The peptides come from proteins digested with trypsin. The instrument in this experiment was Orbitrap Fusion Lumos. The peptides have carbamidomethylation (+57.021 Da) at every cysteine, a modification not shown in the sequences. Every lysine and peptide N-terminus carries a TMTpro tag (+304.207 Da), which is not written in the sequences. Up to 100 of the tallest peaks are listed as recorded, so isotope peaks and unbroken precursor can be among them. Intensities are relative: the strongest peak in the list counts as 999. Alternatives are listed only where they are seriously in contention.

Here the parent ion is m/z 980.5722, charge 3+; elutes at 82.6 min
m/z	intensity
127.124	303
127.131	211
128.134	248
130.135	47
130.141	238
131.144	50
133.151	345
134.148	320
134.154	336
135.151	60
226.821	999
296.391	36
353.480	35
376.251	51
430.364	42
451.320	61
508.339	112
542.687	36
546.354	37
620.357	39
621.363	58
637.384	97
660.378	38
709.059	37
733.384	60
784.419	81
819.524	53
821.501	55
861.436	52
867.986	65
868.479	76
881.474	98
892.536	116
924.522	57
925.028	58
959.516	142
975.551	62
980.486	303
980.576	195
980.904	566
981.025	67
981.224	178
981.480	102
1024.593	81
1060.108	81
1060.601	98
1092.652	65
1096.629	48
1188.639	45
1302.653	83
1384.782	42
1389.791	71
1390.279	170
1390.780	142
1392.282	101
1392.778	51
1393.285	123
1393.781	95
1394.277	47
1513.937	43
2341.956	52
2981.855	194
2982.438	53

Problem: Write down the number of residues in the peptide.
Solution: Residue count: 19.

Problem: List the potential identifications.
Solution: GNEQQVNLDKLTVAALEGK
Posterior probability: 0.99

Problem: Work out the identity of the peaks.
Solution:
* 127.124 = reporter
* 127.131 = reporter
* 128.134 = reporter
* 130.135 = reporter
* 130.141 = reporter
* 131.144 = reporter
* 133.151 = reporter
* 134.148 = reporter
* 134.154 = reporter
* 135.151 = reporter
* 451.320 = y1+
* 508.339 = y2+
* 620.357 = y3-NH3+
* 637.384 = y3+
* 733.384 = b4+
* 819.524 = y10++
* 821.501 = y5+
* 861.436 = b5+
* 867.986 = b10++
* 892.536 = y6+
* 924.522 = b11++
* 925.028 = b11++ isotope
* 1024.593 = b13++
* 1060.108 = b14++
* 1060.601 = b14++ isotope
* 1092.652 = y8+
* 1302.653 = b9+

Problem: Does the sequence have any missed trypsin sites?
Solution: 1 in total, after K10.

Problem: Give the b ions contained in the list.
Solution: b4, b5, b9, b10, b11, b13 and b14.